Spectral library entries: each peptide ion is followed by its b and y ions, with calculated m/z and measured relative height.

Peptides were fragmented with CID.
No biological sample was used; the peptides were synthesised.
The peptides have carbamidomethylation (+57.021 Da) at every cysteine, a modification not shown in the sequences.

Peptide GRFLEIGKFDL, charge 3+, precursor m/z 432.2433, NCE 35
132.102 2 y1
214.130 2 b2
290.160 4 y5^2+
302.166 40 b5^2+
346.703 56 y6^2+
358.708 100 b6^2+
361.198 4 b3
387.219 8 b7^2+
394.197 5 y3
411.224 12 y7^2+
451.266 1 b8^2+
467.766 2 y8^2+
474.282 11 b4
522.292 5 y4
524.801 3 b9^2+
579.314 86 y5
582.314 69 b10^2+
603.325 50 b5
692.398 28 y6
716.409 1 b6
821.440 2 y7

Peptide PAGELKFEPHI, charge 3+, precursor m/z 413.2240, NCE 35
132.102 5 y1
169.097 13 b2
183.610 3 y3^2+
226.119 4 b3
248.132 1 y4^2+
269.161 9 y2
298.674 8 b6^2+
321.666 19 y5^2+
355.161 68 b4
366.214 82 y3
372.208 10 b7^2+
385.713 21 y6^2+
436.729 46 b8^2+
442.255 100 y7^2+
468.245 24 b5
485.256 13 b9^2+
495.256 3 y4
506.777 1 y8^2+
535.287 78 y9^2+
553.785 69 b10^2+
570.806 51 y10^2+
596.340 14 b6
642.325 38 y5

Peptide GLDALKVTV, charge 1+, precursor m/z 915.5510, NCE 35
286.140 2 b3
357.177 7 b4
446.297 6 y4
470.261 21 b5
559.381 2 y5
598.356 7 b6
630.419 4 y6
697.424 100 b7
745.445 2 y7
798.472 35 b8

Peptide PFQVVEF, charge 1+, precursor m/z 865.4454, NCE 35
373.187 35 b3
472.255 45 b4
571.324 68 b5
621.324 5 y5
700.366 100 b6

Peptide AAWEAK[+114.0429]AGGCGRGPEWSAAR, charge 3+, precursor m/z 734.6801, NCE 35
329.161 5 b3
386.193 1 b6^2+
404.225 3 y4
408.704 25 y7^2+
437.214 1 y8^2+
458.203 9 b4
515.265 6 y9^2+
529.241 5 b5
543.776 9 y10^2+
558.748 3 b10^2+
587.259 5 b11^2+
590.305 9 y5
623.791 6 y11^2+
652.302 26 y12^2+
665.309 10 b12^2+
680.812 97 y13^2+
693.820 5 b13^2+
716.331 100 y14^2+
719.347 12 y6
742.347 1 b14^2+
771.378 12 b6
806.868 3 b15^2+
816.400 4 y7
837.400 68 y15^2+
842.416 15 b7
873.421 65 y8
899.437 6 b8
937.440 39 y17^2+
943.424 4 b17^2+
956.458 3 b9
978.942 1 b18^2+
1014.461 3 b19^2+
1029.522 4 y9
1030.479 16 y18^2+
1065.998 1 y19^2+
1116.489 1 b10

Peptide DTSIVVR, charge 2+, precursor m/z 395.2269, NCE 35
175.119 8 y1
217.082 44 b2
243.674 3 y4^2+
274.187 15 y2
287.190 8 y5^2+
304.114 6 b3
337.713 4 y6^2+
373.256 63 y3
417.198 19 b4
486.340 28 y4
516.266 9 b5
573.372 100 y5
615.335 6 b6

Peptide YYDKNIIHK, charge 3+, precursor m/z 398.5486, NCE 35
147.113 5 y1
199.132 2 y3^2+
255.674 3 y4^2+
284.172 8 y2
285.632 2 b4^2+
312.695 2 y5^2+
327.134 14 b2
342.653 2 b5^2+
376.742 22 y6^2+
434.256 72 y7^2+
442.161 9 b3
510.340 8 y4
515.788 100 y8^2+
524.267 14 b8^2+
570.256 4 b4
624.383 4 y5
684.299 6 b5
797.383 4 b6
910.467 2 b7

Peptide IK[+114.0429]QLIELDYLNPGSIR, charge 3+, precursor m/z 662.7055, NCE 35
242.648 4 b3^2+
265.158 10 y5^2+
288.203 3 y2
322.180 5 y6^2+
355.732 2 b5^2+
356.229 5 b2
375.235 7 y3
378.722 2 y7^2+
420.253 5 b6^2+
432.257 6 y4
460.253 8 y8^2+
476.795 7 b7^2+
484.288 5 b3
517.767 3 y9^2+
529.309 100 y5
534.308 23 b8^2+
574.309 8 y10^2+
597.372 14 b4
615.840 62 b9^2+
638.830 8 y11^2+
643.352 89 y6
672.382 17 b10^2+
695.372 2 y12^2+
710.456 22 b5
729.404 73 b11^2+
756.436 41 y7
777.930 4 b12^2+
806.441 11 b13^2+
815.944 1 y14^2+
839.499 19 b6
849.957 6 b14^2+
906.499 5 b15^2+
919.500 14 y8
952.583 6 b7
1034.526 10 y9
1067.609 12 b8
1147.611 1 y10
1230.673 8 b9
1343.757 3 b10
1457.800 3 b11

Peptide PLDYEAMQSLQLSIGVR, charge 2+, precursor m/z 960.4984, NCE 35
326.171 20 b3
331.209 29 y3
444.293 24 y4
489.234 10 b4
531.325 81 y5
618.277 22 b5
644.409 70 y6
689.314 26 b6
772.468 66 y7
797.917 1 y14^2+
820.355 28 b7
855.430 2 y15^2+
885.552 44 y8
911.972 3 y16^2+
948.413 37 b8
972.584 100 y9
1035.445 19 b9
1100.642 71 y10
1148.529 13 b10
1231.683 51 y11
1276.588 34 b11
1302.720 53 y12
1389.672 43 b12
1431.762 18 y13
1476.704 17 b13
1589.788 9 b14
1594.826 10 y14
1646.809 3 b15
1709.853 8 y15
1745.878 10 b16

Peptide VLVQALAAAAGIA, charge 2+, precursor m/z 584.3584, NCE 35
331.198 11 y4
402.235 17 y5
473.272 61 y6
511.324 17 b5
544.309 72 y7
624.408 100 b6
657.393 11 y8
695.445 61 b7
766.482 28 b8
837.519 22 b9
856.489 11 y10
908.556 17 b10
965.578 72 b11

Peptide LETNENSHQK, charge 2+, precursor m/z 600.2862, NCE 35
243.134 16 b2
275.171 9 y2
344.182 2 b3
412.230 11 y3
458.225 6 b4
479.223 100 y8^2+
499.262 59 y4
527.233 22 b9^2+
543.744 23 y9^2+
587.267 16 b5
613.305 28 y5
701.310 6 b6
742.348 17 y6
856.391 20 y7
925.401 17 b8
957.438 47 y8
1053.460 14 b9

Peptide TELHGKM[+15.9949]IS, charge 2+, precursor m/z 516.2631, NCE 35
219.134 7 y2
231.098 18 b2
333.682 1 b6^2+
344.182 14 b3
366.169 8 y3
401.218 21 y7^2+
407.200 20 b7^2+
463.742 100 b8^2+
465.739 8 y8^2+
481.241 24 b4
494.264 45 y4
551.286 23 y5
666.357 10 b6
688.345 20 y6
801.429 12 y7
813.392 9 b7
926.476 2 b8
930.471 3 y8

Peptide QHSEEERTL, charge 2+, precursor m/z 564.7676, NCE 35
233.150 13 y2
266.125 23 b2
353.157 6 b3
389.251 29 y3
448.696 6 b7^2+
482.199 13 b4
499.220 16 b8^2+
500.738 19 y8^2+
518.293 42 y4
611.242 6 b5
647.336 32 y5
776.378 16 y6
863.411 100 y7

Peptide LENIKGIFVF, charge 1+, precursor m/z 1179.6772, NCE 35
357.177 4 b3
470.261 8 b4
525.307 1 y4
598.356 4 b5
655.377 8 b6
710.424 12 y6
768.461 41 b7
823.508 3 y7
915.530 34 b8
937.551 6 y8
1014.598 100 b9